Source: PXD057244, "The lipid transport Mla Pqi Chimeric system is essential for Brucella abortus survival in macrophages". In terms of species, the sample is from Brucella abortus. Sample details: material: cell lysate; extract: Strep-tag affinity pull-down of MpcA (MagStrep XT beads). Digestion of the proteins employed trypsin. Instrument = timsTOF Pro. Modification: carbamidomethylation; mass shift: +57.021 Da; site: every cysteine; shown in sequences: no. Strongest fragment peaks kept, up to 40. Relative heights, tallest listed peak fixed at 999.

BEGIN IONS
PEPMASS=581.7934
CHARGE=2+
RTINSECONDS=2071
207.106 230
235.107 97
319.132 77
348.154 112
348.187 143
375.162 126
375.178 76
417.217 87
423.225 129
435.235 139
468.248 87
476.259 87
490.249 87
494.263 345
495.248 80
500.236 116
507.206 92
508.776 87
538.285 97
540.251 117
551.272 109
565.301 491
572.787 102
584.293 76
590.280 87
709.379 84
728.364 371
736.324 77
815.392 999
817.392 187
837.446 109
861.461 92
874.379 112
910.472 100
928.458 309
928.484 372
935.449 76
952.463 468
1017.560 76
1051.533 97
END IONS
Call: AYLSYAAFEK, probability 99%
Mods: none; Share of listed intensity explained: 50%; Cleavages seen: 6 of 9; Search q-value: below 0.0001; Source protein: DNA ligase (ligA, Q57C89); Protein positions: 563-572; Organism: Brucella abortus; Measured neutral mass: 1161.572 Da
Marked peaks: 815.392 y7; 565.301 y5; 928.484 y8; 728.364 y6; 494.263 y4; 348.187 b3; 423.225 y3; 348.154 internal AFE; 572.787 precursor-H2O++; 910.472 y8-H2O; 235.107 b2; 417.217 b4-H2O; 476.259 y4-H2O